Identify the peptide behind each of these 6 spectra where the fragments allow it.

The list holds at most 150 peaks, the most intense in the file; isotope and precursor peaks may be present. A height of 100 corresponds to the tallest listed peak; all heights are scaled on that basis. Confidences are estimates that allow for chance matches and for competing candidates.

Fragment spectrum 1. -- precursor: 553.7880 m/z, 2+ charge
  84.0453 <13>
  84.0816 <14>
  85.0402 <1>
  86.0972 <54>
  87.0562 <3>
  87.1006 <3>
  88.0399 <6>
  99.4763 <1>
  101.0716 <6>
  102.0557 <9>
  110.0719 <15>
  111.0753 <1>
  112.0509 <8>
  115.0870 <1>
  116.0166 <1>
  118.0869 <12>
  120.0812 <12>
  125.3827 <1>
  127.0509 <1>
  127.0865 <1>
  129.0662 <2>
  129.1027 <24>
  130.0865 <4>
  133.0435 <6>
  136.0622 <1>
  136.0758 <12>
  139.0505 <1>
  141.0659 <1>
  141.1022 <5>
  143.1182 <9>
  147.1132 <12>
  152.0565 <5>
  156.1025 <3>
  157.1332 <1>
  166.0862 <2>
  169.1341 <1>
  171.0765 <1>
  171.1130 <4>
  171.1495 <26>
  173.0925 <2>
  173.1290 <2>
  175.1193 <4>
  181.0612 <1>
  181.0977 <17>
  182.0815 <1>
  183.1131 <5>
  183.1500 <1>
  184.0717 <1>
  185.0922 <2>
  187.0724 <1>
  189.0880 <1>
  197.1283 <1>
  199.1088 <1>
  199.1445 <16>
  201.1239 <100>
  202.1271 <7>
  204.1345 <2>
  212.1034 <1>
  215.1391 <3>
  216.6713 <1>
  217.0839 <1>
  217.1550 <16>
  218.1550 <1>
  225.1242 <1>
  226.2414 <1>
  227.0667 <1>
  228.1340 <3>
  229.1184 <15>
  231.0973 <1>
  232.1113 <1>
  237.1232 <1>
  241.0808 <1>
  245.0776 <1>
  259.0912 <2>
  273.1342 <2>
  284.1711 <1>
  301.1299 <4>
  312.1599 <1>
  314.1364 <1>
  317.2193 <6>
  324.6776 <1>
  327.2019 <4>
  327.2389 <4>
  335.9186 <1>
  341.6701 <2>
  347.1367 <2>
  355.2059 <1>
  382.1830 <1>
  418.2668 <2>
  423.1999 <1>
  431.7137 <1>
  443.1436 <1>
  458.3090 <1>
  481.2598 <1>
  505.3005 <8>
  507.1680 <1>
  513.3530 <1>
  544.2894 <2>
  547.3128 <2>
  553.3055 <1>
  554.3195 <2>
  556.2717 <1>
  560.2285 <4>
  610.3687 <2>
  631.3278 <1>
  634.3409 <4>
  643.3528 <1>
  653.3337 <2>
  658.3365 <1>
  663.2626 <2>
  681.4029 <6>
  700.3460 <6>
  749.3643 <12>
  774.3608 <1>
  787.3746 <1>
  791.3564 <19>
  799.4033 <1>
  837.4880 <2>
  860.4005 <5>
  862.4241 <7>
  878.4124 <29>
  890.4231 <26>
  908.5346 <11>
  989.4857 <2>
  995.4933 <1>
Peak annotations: [(118.0869, "y1 +V"), (217.1550, "y2 +V"), (327.2389, "b3 +KVV"), (544.2894, "b5 +GC[+57.0215]"), (631.3278, "b6 +S"), (791.3564, "b7 +C[+57.0215]"), (890.4231, "b8 +V"), (989.4857, "b9 +V"), (199.1445, "y2-H2O"), (862.4241, "a8"), (84.0816, "immonium K-NH3"), (133.0435, "immonium C(cam)")]
ID: KVVGC[+57.0215]SC[+57.0215]VVV (probable, 85%)
Mods: carbamidomethylation on C5 and carbamidomethylation on C7 | Mass error: -0.8 ppm | Matched intensity: 18% | Cleavages seen: 6 of 9 | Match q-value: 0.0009 | Species: Mus musculus | Precursor neutral mass: 1105.561 Da

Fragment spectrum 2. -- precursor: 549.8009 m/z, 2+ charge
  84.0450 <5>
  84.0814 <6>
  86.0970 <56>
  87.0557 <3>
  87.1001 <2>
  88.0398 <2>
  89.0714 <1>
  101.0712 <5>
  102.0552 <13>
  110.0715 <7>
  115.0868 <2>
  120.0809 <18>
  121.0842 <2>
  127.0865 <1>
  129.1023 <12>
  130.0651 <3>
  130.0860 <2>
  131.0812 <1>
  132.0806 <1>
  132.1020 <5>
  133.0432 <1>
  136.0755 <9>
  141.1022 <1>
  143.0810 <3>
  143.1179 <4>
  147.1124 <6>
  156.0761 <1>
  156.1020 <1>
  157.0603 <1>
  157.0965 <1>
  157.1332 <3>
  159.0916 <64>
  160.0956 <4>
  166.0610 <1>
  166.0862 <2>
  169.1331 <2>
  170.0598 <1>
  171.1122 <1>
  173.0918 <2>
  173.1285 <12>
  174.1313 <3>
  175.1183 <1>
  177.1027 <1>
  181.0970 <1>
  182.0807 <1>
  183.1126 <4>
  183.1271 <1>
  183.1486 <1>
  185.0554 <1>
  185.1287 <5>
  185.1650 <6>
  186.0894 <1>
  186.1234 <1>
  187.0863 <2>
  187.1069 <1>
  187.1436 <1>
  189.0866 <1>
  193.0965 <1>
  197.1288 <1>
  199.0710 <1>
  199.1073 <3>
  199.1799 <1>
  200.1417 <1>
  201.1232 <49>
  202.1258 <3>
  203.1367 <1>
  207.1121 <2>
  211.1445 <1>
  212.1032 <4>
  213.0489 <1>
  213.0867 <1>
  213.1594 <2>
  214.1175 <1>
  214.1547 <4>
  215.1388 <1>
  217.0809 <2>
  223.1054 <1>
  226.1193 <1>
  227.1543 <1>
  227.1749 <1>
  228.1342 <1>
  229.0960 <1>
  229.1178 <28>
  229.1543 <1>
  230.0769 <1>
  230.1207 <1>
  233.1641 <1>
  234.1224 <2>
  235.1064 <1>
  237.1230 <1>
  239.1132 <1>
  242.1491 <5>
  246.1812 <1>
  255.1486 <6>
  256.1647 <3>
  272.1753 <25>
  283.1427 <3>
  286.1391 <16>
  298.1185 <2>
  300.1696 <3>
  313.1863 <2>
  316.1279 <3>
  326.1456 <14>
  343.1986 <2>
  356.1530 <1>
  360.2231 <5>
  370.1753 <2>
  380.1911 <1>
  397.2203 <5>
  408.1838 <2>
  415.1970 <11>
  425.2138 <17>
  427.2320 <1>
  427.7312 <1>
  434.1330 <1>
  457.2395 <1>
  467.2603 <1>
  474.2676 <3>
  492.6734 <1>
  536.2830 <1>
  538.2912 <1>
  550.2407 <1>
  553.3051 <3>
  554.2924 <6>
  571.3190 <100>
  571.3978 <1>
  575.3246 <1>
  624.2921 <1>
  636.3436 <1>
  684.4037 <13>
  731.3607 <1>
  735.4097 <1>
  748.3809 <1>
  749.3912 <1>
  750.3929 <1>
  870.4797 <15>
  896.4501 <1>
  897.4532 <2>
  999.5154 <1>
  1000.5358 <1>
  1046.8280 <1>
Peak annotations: [(147.1124, "y1 +K"), (246.1812, "y2 +V"), (360.2231, "y3 +N"), (474.2676, "y4 +N"), (571.3190, "y5 +P"), (684.4037, "y6 +I"), (870.4797, "y7 +W"), (999.5154, "y8 +E"), (229.1178, "b2 +VE"), (415.1970, "b3 +W"), (129.1023, "y1-H2O"), (130.0860, "y1-NH3"), (229.1543, "y2-NH3"), (343.1986, "y3-NH3"), (457.2395, "y4-NH3"), (554.2924, "y5-NH3"), (427.2320, "y7-NH3++"), (201.1232, "a2"), (183.1486, "IP-CO internal"), (186.1234, "NV-CO internal"), (211.1445, "IP internal"), (212.1032, "PN internal"), (214.1175, "NV internal"), (272.1753, "WI-CO internal"), (298.1185, "EW-H2O internal"), (300.1696, "WI internal"), (316.1279, "EW internal"), (326.1456, "PNN internal"), (397.2203, "WIP internal"), (425.2138, "PNNV internal"), (84.0450, "immonium E-H2O"), (84.0814, "immonium K-NH3"), (86.0970, "immonium L/I"), (87.0557, "immonium N"), (102.0552, "immonium E"), (159.0916, "immonium W"), (87.1001, "immonium L/I M+1"), (160.0956, "immonium W M+1"), (202.1258, "a2 M+1"), (230.1207, "b2 M+1")]
ID: VEWIPNNVK (secure, 99%)
Mods: none | Mass error: +0.3 ppm | Matched intensity: 71% | Cleavages seen: 8 of 8 | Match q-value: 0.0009 | Precursor neutral mass: 1097.587 Da

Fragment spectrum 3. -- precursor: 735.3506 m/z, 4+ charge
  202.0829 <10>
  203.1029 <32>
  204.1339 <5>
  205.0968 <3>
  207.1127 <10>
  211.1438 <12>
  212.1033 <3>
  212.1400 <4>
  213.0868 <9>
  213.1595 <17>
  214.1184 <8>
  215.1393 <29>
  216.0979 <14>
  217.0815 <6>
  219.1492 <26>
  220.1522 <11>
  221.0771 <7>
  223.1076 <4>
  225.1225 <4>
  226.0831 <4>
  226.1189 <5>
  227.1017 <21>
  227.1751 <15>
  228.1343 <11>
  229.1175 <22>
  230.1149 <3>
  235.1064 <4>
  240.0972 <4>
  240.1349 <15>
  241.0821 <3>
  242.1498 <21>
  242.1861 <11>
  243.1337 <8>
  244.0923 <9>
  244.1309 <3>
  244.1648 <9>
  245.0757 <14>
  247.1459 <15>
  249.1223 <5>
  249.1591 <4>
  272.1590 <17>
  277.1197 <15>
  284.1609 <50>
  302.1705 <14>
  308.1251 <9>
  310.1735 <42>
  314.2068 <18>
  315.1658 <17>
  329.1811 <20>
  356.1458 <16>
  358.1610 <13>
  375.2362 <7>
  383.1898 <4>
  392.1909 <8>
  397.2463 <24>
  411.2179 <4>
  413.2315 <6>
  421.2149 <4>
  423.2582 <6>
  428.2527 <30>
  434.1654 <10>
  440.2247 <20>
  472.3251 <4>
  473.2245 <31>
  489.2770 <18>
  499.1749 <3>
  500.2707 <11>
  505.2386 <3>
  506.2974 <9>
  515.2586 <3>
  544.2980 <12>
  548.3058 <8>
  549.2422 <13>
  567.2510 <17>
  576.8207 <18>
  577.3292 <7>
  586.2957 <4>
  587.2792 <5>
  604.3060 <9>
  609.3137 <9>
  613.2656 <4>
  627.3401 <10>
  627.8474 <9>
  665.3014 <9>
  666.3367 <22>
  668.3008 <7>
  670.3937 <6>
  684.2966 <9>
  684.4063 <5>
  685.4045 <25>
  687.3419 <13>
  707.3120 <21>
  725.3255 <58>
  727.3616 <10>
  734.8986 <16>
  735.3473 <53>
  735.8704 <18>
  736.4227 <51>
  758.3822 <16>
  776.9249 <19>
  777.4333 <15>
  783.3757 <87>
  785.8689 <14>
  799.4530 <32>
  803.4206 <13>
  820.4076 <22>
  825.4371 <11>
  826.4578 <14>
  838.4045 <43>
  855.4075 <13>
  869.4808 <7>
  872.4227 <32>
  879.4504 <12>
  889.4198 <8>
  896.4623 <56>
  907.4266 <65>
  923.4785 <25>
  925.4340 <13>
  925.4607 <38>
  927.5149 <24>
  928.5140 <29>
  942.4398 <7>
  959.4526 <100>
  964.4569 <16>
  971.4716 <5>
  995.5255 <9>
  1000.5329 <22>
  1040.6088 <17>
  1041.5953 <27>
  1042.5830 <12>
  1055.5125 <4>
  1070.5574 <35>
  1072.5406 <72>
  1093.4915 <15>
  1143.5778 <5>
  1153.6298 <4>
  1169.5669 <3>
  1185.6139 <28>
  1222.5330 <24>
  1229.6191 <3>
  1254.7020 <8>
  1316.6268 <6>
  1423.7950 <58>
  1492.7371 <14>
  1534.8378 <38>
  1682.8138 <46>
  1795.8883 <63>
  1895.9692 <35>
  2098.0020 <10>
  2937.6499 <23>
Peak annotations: [(375.2362, "y3 +TVR"), (489.2770, "y4 +N"), (604.3060, "y5 +D"), (727.3616, "y12++"), (907.4266, "y16++"), (567.2510, "b6"), (668.3008, "b7 +T"), (725.3255, "b8 +G"), (838.4045, "b9 +L"), (925.4340, "b10 +S"), (586.2957, "y5-H2O"), (587.2792, "y5-NH3"), (959.4526, "y8-H2O"), (855.4075, "y15-NH3++"), (942.4398, "y17-NH3++"), (549.2422, "b6-H2O"), (707.3120, "b8-H2O"), (820.4076, "b9-H2O"), (872.4227, "b18-H2O++"), (735.3473, "precursor++++")]
ID: GHADSVTGLSLSSEGSYLLSNAM[+57.0215]DNTVR (outside chance, 35%)
Precursor neutral mass: 2937.373 Da

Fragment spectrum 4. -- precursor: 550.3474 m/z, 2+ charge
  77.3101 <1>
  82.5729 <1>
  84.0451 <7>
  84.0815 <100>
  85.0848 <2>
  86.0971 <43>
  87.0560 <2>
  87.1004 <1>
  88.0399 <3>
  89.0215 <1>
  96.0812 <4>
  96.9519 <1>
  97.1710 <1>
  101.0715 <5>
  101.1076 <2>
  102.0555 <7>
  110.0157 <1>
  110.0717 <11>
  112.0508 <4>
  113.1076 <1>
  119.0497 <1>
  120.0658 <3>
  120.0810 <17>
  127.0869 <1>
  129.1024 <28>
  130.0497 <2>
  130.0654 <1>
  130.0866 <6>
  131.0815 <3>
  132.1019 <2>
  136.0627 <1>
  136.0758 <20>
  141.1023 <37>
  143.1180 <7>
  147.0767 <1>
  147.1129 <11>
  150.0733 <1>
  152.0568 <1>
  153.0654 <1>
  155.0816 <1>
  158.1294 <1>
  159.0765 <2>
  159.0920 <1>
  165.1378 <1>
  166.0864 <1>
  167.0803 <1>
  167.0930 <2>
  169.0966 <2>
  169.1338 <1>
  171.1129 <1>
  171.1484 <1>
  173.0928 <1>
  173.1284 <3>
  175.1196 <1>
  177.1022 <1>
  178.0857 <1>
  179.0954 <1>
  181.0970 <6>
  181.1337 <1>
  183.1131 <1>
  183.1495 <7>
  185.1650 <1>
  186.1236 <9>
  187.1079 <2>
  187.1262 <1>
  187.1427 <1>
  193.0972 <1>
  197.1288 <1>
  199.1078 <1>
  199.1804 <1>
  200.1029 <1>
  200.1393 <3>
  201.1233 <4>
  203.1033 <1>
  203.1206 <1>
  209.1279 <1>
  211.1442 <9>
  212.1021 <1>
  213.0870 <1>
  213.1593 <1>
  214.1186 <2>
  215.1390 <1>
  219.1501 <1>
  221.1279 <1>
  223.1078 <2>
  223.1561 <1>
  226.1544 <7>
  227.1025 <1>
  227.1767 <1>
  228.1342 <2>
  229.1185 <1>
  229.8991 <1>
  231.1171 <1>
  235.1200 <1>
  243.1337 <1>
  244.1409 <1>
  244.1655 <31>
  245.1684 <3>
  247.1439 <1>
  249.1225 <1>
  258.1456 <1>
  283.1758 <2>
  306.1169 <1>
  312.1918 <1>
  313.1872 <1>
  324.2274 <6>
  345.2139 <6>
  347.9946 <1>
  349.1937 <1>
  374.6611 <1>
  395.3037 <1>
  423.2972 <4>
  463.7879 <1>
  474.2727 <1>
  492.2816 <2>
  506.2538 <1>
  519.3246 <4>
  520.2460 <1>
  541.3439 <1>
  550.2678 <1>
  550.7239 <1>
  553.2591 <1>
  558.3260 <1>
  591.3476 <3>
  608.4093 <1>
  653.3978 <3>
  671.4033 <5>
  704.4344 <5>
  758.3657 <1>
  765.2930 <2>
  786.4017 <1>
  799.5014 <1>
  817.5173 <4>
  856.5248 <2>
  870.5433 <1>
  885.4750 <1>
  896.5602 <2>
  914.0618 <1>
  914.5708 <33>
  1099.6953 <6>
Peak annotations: [(147.1129, "y1 +K"), (244.1655, "y2 +P"), (345.2139, "y3 +T"), (492.2816, "y4 +F"), (591.3476, "y5 +V"), (704.4344, "y6 +I"), (817.5173, "y7 +L"), (914.5708, "y8 +P"), (186.1236, "b1 +[+57.0215]-K"), (283.1758, "b2 +P"), (608.4093, "b5 +LIV"), (856.5248, "b7 +FT"), (129.1024, "y1-H2O"), (130.0866, "y1-NH3"), (226.1544, "y2-H2O"), (474.2727, "y4-H2O"), (799.5014, "y7-H2O"), (896.5602, "y8-H2O"), (158.1294, "a1"), (541.3439, "precursor-H2O++"), (324.2274, "PLI internal"), (423.2972, "PLIV internal"), (84.0815, "immonium K-NH3"), (86.0971, "immonium L/I"), (101.1076, "immonium K"), (120.0810, "immonium F"), (85.0848, "immonium K-NH3 M+1"), (87.1004, "immonium L/I M+1"), (187.1262, "b1 M+1"), (245.1684, "y2 M+1")]
ID: [+57.0215]-KPLIVFTPK (uncertain, 55%); alternatively K[+57.0215]PLIVFTPK (outside chance, 35%)
Localization is not certain.
Precursor neutral mass: 1098.680 Da

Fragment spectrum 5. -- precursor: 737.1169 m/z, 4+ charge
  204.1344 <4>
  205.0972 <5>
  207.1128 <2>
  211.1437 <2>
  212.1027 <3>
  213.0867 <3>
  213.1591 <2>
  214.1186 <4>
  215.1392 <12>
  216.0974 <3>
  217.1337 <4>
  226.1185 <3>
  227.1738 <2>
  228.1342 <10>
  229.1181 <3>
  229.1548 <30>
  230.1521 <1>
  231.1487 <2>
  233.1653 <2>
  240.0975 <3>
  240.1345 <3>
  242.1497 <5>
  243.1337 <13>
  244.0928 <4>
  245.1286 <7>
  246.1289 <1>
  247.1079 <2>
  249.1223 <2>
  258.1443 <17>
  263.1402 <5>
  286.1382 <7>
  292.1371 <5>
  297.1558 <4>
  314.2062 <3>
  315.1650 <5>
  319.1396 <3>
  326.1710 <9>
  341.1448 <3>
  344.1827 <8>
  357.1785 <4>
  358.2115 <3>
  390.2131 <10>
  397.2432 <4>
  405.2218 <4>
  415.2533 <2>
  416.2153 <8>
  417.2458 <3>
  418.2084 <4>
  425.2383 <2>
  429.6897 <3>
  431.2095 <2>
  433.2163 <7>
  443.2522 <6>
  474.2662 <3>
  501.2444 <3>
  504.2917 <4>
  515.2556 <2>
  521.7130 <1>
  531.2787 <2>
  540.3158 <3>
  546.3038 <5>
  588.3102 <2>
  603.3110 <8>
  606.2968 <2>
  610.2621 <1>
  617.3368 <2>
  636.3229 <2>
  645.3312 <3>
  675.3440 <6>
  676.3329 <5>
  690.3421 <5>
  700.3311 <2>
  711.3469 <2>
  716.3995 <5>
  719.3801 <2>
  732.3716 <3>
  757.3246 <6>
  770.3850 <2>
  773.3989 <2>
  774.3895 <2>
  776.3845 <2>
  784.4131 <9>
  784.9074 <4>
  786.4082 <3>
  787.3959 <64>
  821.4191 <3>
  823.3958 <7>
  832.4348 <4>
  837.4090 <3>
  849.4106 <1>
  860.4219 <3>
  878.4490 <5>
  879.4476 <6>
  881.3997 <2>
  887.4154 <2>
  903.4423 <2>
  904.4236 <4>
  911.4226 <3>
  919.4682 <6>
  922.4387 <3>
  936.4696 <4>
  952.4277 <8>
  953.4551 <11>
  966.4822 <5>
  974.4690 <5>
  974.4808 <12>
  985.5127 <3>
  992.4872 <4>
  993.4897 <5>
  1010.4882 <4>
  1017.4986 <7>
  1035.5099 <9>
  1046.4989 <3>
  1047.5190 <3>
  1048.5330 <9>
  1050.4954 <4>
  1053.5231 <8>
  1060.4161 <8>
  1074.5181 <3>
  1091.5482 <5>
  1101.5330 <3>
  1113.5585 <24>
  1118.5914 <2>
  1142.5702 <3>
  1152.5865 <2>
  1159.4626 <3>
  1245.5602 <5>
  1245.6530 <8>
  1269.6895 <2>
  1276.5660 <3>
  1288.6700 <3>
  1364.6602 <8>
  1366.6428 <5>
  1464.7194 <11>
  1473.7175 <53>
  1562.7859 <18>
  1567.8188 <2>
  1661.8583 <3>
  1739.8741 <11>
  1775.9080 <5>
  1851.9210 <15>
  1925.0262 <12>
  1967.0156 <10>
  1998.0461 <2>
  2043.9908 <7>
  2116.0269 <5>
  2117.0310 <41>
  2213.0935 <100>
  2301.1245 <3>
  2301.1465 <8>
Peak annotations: [(1113.5585, "y8"), (1364.6602, "y10 +HN"), (1562.7859, "y12 +VV"), (1661.8583, "y13 +V"), (1775.9080, "y14 +N"), (1010.4882, "y16++ +N[+0.9840]E"), (2117.0310, "y17 +P"), (2301.1245, "y19 +SP"), (205.0972, "b2 +GF"), (319.1396, "b4 +GG"), (418.2084, "b5 +V"), (645.3312, "b7 +QV"), (732.3716, "b8 +S"), (773.3989, "y12-NH3++"), (879.4476, "y14-H2O++"), (1050.4954, "y17-NH3++"), (1366.6428, "b14-NH3"), (1464.7194, "b15-H2O"), (390.2131, "a5"), (617.3368, "a7")]
ID: GFGGVQVSPPN[+0.9840]ENVVVHNPSRPWWER (uncertain, 45%); alternatively GFGGVQVSPPNEN[+0.9840]VVVHNPSRPWWER (uncertain, 40%)
Localization is not certain.
Precursor neutral mass: 2944.438 Da

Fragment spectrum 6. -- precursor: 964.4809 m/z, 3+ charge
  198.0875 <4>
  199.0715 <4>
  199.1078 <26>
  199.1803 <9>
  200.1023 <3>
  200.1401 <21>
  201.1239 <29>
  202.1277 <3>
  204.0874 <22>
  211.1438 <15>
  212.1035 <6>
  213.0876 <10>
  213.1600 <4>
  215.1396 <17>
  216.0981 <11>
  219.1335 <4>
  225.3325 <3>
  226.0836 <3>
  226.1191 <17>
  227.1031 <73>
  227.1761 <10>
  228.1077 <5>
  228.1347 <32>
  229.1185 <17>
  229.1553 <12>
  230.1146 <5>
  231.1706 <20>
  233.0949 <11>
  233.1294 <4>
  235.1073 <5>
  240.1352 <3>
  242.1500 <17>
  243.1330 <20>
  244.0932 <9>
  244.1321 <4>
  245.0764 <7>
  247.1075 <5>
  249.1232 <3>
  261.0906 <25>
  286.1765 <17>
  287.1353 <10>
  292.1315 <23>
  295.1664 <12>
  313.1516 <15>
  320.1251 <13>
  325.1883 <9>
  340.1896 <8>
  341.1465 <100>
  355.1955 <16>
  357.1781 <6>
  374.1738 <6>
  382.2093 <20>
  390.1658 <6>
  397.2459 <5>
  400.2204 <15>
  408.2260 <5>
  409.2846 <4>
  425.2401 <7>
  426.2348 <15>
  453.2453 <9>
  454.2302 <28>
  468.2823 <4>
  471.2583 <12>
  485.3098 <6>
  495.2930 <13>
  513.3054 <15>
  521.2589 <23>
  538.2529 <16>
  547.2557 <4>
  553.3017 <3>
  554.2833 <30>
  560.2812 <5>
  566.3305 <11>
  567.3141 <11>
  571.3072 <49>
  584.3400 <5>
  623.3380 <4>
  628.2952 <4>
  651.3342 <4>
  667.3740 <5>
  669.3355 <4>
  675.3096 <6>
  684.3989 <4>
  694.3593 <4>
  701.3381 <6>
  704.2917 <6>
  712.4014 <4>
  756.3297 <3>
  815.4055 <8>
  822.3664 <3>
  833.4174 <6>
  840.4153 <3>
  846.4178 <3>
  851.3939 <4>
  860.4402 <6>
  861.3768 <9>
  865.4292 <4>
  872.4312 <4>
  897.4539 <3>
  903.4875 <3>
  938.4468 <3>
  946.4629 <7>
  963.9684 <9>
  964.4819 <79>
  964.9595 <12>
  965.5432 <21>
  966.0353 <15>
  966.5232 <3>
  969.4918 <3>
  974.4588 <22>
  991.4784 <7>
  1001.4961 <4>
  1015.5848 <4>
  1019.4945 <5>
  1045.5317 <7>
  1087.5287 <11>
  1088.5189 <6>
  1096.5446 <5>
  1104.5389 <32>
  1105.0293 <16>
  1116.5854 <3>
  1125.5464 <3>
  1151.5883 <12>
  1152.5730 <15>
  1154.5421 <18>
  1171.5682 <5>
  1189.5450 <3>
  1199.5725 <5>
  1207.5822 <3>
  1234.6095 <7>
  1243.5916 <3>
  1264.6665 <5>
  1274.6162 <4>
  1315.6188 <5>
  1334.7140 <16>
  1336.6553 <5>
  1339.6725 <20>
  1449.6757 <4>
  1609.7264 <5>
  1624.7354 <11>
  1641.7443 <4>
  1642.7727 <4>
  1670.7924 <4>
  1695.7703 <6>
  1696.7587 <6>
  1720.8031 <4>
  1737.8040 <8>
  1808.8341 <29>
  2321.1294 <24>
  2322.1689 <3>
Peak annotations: [(231.1706, "y2 +LV"), (571.3072, "y5 +PEN"), (684.3989, "y6 +L"), (1154.5421, "y20++"), (228.1347, "b3 +LGG"), (400.2204, "b5 +TA"), (513.3054, "b6 +L"), (584.3400, "b7 +A"), (712.4014, "b8 +Q"), (872.4312, "b9 +C[+57.0215]"), (1019.4945, "b10 +F"), (1234.6095, "b12 +SQ"), (1670.7924, "b16"), (1104.5389, "b21++"), (2321.1294, "b22 +L"), (213.1600, "y2-H2O"), (553.3017, "y5-H2O"), (554.2833, "y5-NH3"), (667.3740, "y6-NH3"), (382.2093, "b5-H2O"), (495.2930, "b6-H2O"), (566.3305, "b7-H2O"), (1001.4961, "b10-H2O"), (1088.5189, "b11-H2O"), (1152.5730, "b22-NH3++"), (200.1401, "a3"), (485.3098, "a6"), (964.4819, "precursor+++"), (198.0875, "GGT-H2O internal"), (212.1035, "GTA-H2O internal"), (216.0981, "GGT internal"), (230.1146, "GTA internal"), (286.1765, "TAL internal"), (287.1353, "GGTA internal"), (340.1896, "LPE internal"), (341.1465, "PEN internal"), (357.1781, "ENL internal"), (454.2302, "LPEN internal"), (538.2529, "PPDLD internal"), (651.3342, "PPDLDL internal")]
ID: LGGTALAQC[+57.0215]FSQLGEHPPDLDLPENLV (probable, 90%)
Mods: carbamidomethylation on C9 | Mass error: +1.3 ppm | Matched intensity: 40% | Cleavages seen: 12 of 26 | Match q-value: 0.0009 | Species: Mus musculus | Precursor neutral mass: 2890.421 Da

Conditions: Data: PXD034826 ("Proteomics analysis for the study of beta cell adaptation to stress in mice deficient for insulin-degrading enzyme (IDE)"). This sample is of Mus musculus origin. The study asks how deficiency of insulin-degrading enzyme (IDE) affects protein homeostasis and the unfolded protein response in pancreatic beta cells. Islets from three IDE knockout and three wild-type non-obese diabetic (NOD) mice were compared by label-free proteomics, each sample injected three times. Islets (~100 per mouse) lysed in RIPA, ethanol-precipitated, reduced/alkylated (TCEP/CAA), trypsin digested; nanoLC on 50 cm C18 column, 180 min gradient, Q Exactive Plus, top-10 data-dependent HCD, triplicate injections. Proteins were cut into peptides with trypsin. The peak lists were processed by MaxQuant, which moves fragments of known charge to their 1+ m/z.